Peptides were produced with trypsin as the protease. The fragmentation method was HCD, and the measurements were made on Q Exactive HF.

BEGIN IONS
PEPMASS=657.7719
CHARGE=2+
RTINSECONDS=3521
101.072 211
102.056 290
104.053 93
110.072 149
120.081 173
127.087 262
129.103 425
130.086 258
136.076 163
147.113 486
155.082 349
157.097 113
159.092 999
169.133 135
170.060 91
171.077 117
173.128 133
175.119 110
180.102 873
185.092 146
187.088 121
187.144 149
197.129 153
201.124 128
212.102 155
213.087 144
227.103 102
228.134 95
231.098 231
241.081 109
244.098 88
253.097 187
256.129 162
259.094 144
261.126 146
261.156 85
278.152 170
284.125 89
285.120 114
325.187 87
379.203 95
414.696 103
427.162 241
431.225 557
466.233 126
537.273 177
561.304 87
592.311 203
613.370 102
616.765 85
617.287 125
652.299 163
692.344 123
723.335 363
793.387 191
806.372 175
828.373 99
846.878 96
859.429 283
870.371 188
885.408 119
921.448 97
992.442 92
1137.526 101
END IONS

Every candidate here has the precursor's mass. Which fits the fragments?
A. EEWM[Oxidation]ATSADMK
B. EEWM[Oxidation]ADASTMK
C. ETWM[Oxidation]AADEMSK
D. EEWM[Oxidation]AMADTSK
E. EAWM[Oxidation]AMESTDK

The answer is B.

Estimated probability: 99%
Marked peaks:
147.113: y1
278.152: y2
379.203: y3
466.233: y4
537.273: y5
652.299: y6
723.335: y7
870.371: y8
259.094: b2
129.103: y1-H2O
130.086: y1-NH3
261.126: y2-NH3
806.372: y8-CH4SO
241.081: b2-H2O
427.162: b3-H2O
102.056: a1
231.098: a2
104.053: imm. M
159.092: imm. W